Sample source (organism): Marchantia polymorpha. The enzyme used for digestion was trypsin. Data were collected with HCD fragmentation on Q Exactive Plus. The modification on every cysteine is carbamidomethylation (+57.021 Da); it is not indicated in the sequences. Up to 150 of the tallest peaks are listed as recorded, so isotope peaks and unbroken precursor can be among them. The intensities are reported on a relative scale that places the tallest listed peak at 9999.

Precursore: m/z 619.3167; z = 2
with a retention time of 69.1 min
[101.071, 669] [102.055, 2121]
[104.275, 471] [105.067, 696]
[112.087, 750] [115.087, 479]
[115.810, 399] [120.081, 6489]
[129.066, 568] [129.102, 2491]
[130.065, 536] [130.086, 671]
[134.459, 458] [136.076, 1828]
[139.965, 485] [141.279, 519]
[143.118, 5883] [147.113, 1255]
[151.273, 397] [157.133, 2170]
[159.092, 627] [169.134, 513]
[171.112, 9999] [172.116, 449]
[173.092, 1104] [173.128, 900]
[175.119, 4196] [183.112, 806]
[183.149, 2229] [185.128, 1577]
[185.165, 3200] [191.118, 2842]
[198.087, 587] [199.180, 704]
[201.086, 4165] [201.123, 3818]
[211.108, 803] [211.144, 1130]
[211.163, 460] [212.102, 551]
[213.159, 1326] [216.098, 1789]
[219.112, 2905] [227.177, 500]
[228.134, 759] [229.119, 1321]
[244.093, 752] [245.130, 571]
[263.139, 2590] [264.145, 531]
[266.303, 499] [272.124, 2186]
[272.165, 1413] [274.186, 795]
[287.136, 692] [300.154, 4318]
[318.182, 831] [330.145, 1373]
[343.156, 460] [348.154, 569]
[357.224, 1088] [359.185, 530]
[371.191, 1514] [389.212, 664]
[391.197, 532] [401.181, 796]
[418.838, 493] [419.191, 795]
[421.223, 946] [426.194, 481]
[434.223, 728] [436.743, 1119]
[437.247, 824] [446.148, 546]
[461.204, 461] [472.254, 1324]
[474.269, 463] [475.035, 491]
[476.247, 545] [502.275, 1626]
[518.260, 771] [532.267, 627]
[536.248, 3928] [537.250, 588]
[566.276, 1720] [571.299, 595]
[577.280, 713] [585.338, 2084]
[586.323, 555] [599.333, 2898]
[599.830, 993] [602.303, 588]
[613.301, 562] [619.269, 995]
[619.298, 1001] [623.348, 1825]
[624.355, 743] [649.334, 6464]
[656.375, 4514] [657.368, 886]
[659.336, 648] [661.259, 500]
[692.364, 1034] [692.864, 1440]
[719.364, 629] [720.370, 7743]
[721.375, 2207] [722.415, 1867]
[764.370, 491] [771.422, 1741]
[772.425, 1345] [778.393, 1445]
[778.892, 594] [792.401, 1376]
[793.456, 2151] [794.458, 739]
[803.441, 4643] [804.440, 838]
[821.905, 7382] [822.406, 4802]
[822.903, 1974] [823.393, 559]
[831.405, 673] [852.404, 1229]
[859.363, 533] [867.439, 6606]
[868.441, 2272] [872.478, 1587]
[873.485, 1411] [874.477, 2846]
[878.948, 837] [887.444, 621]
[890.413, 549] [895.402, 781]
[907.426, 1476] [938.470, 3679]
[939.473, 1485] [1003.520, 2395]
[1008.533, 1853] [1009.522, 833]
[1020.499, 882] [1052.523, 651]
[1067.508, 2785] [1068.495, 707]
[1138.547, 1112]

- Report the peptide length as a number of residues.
  11 residues in total.

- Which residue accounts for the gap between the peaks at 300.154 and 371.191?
  The difference is 71.037, which corresponds to alanine (A), residue mass 71.037.

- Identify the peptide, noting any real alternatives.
  VAEAFALDM(+15.99)VR
Probability correct: 99%

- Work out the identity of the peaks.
  - 102.06: imm E
- 112.09: imm R-NH3
- 120.08: imm F
- 143.12: a2
- 171.11: b2
- 172.12: b2+i
- 175.12: y1
- 272.12: internal AEA
- 274.19: y2
- 300.15: b3
- 330.15: internal EAF-H2O
- 348.15: internal EAF
- 357.22: y3-CH4SO
- 371.19: b4
- 419.19: internal AEAF
- 421.22: y3
- 434.22: y7²⁺
- 472.25: y4-CH4SO
- 518.26: b5
- 536.25: y4
- 537.25: y4+i
- 585.34: y5-CH4SO
- 649.33: y5
- 656.38: y6-CH4SO
- 720.37: y6
- 721.38: y6+i
- 803.44: y7-CH4SO
- 804.44: y7-CH4SO+i
- 867.44: y7
- 868.44: y7+i
- 874.48: y8-CH4SO
- 938.47: y8
- 939.47: y8+i
- 1003.52: y9-CH4SO
- 1067.51: y9
- 1138.55: y10

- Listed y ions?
  y1, y2, y3, y4, y5, y6, y7, y8, y9 and y10.

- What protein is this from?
  Smr domain-containing protein (Mp_1g08510, A0AAF6AMY9), residues 254 to 264 (not unique: other genes encoding it, 1).

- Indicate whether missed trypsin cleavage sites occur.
  Missed sites: 0.

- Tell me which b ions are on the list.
  b2, b3, b4 and b5.